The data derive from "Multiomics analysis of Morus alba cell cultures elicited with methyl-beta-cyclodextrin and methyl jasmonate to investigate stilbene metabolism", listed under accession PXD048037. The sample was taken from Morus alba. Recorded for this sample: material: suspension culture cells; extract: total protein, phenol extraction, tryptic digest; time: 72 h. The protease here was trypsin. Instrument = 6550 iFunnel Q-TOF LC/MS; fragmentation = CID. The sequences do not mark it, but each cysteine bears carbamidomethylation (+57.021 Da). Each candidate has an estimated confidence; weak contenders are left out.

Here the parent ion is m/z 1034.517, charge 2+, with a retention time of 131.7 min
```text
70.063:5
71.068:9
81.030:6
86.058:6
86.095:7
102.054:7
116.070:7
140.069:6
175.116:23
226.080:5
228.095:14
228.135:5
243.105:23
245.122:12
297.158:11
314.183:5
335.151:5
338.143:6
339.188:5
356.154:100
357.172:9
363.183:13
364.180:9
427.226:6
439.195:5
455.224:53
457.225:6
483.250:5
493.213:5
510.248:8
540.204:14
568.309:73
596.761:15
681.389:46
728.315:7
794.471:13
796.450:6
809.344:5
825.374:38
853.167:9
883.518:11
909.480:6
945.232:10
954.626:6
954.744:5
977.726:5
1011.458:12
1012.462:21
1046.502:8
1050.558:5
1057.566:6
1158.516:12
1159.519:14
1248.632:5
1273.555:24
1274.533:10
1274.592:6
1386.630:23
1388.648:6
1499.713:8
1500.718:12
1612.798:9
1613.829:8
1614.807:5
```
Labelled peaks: y_1 +R = 175.116, y_3 +GM = 363.183, y_4 +F = 510.248, y_6 +SM = 728.315, y_7 +P = 825.374, y_8 +W = 1011.458, y_9 +F = 1158.516, y_10 +D = 1273.555, y_11 +L = 1386.630, y_12 +L = 1499.713, y_13 +I = 1612.798, b_2 +[Acetyl]-AN = 228.095, b_9 = 1057.566, y_4-NH3 = 493.213, Imm-P = 70.063, Imm-L/I = 86.095, Imm-E = 102.054, y_9 isotope = 1159.519, y_12 isotope = 1500.718
Candidates:
#1 [Acetyl]-ANEVILLDFWPSMFGMR (probable, 90%)
PTMs: acetylation on the N-terminus; Formula: C96H142N22O25S2; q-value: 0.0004; Measured neutral mass: 2067.019 Da; Stretches of unproven order: A1-N2, E3-V4, S12-M13, G15-M16